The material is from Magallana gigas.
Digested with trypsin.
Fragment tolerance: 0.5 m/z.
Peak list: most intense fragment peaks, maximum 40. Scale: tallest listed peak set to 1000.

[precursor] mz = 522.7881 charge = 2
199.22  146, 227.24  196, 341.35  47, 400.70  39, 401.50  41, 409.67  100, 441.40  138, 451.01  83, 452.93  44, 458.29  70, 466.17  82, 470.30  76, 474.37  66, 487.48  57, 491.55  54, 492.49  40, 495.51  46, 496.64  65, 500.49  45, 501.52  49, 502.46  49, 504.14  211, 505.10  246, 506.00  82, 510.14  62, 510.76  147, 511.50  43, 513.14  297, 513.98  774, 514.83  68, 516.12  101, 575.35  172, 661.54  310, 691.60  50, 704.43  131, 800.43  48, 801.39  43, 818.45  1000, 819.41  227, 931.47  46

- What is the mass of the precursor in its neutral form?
  That works out to 1043.562 Da: (m/z − 1.00728) × 2.

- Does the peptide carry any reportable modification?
  The answer is no.

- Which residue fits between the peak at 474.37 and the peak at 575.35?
  The gap comes to 100.98. The residue that fits is threonine (T), residue mass 101.05.

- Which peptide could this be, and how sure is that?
  ILNETNNVK [99%]

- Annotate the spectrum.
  [(818.45, "y7"), (513.98, "p-H2O²⁺"), (819.41, "y7 iso1"), (227.24, "b2"), (575.35, "y5"), (199.22, "a2"), (704.43, "y6"), (409.67, "y7²⁺"), (466.17, "y8²⁺"), (470.30, "b4"), (474.37, "y4"), (800.43, "y7-H2O"), (341.35, "b3"), (931.47, "y8")]